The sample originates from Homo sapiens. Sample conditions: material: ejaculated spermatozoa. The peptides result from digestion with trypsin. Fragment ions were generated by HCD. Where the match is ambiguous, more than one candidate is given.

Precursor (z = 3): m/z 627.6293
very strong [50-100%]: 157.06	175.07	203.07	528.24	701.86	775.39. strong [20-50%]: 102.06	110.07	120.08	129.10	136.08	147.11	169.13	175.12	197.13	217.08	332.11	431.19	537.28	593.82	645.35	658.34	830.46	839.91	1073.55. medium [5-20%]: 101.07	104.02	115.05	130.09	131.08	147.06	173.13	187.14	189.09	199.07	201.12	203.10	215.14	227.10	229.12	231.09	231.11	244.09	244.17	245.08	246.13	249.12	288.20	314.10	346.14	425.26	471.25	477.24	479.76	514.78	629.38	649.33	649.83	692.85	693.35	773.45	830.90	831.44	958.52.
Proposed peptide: SDEFSEIDQGKGYHIR
Estimated probability: 99%
Modified residues: none; Calculated monoisotopic mass: 1879.8701 Da; Intensity explained: 64%; Bond coverage: 13 of 15; Protein's organism: Homo sapiens; Observed mass: 1879.866 Da; Order not shown by the fragments: S1-D2, G12-Y13
Fragment ions:
b2 203.07
y12(2+) 701.86
a2 175.07
y13(2+) 775.39
b3 332.11
immonium Y 136.08
y5 645.35
immonium E 102.06
immonium F 120.08
y1 175.12
internal SE 217.08
y9(2+) 537.28
immonium H 110.07
y10(2+) 593.82
y7 830.46
y9 1073.55
y11(2+) 658.34
y14(2+) 839.91
y8 958.52
immonium Q 101.07
y8(2+) 479.76
internal DE 245.08
internal ID-CO 201.12
y3 425.26
y8-NH3(2+) 471.25
internal ID 229.12
y12-NH3(2+) 693.35
internal SE-CO 189.09
b3-H2O 314.10
internal SE-H2O 199.07
y12-H2O(2+) 692.85
y2 288.20
y14-H2O(2+) 830.90
y6 773.45
y11-NH3(2+) 649.83
y11-H2O(2+) 649.33
internal DQ 244.09